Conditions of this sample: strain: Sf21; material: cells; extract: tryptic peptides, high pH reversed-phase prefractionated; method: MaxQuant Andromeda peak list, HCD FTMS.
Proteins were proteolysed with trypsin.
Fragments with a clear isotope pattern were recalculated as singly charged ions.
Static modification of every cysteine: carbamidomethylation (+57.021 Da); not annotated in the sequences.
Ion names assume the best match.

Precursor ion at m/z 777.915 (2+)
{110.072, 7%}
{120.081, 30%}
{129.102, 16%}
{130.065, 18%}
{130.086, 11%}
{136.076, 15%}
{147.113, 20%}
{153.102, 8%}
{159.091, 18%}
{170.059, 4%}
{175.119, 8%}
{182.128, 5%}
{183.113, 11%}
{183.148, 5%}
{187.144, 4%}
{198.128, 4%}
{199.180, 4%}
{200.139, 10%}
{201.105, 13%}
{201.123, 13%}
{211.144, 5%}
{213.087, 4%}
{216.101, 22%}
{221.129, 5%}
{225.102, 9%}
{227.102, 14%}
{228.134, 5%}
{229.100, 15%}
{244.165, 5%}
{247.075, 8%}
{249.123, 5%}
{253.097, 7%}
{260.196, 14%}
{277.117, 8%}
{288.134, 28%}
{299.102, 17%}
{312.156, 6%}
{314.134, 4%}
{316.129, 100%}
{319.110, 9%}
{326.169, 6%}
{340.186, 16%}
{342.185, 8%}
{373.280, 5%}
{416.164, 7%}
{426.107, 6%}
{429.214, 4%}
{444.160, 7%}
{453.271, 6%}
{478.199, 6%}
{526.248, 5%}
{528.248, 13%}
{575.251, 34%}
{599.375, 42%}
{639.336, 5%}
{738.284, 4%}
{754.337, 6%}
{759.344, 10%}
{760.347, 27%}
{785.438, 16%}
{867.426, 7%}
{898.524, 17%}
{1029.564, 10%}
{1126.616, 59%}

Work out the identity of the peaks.
147.113: y1 +K, 260.196: y2 +L, 373.280: y3 +L, 599.375: y5 +PE, 785.438: y7 +GE, 898.524: y8 +L, 1029.564: y9 +M, 1126.616: y10 +P, 316.129: b2 +WE, 429.214: b3 +I, 129.102: y1-H2O, 130.086: y1-NH3, 288.134: a2, 183.148: internal IP-CO, 201.105: internal PM-CO, 211.144: internal IP, 227.102: internal EP, 229.100: internal PM, 340.186: internal EIP, 342.185: internal IPM, 453.271: internal PELL, 528.248: internal PMLGE, 159.091: imm(W)

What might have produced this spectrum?
WEIPMLGEPELLK, 99%

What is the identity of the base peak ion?
Peak at m/z 316.129, assigned b2: the first 2 residues (WE), charge 1+.

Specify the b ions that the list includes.
b2 and b3.